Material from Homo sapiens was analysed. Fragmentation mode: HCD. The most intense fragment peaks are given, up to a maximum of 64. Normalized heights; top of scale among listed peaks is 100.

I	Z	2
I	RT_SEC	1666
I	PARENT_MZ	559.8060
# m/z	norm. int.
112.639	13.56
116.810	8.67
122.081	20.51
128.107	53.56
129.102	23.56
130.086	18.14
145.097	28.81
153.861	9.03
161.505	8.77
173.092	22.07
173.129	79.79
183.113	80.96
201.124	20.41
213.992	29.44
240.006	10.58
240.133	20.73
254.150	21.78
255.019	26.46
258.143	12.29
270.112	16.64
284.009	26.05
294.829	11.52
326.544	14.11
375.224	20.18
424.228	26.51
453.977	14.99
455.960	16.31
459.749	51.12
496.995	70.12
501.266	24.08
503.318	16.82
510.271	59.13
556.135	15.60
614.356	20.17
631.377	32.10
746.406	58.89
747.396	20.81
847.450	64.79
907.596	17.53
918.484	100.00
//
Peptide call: VTATDQKVEK
Posterior probability: 99%
Molecular formula: C47H83N13O18
Cleavages seen: 7 of 9
Protein match: Inositol monophosphatase 1 (IMPA1, P29218)
Protein positions: 43-52
Taxon: Homo sapiens
Precursor neutral mass: 1117.597 Da
Residues whose order the peaks leave open: V8-K10
Annotation: y1-H2O (129.10), y1-NH3 (130.09), TA-CO internal (145.10), TA internal (173.09), a2 (173.13), b2-H2O (183.11), b2 (201.12), b3-H2O (254.15), y2-H2O (258.14), y3 (375.22), y7 2+ (424.23), y8 2+ (459.75), y9-H2O 2+ (501.27), y4 (503.32), y9 2+ (510.27), y5-NH3 (614.36), y5 (631.38), y6 (746.41), y7 (847.45), y8 (918.48)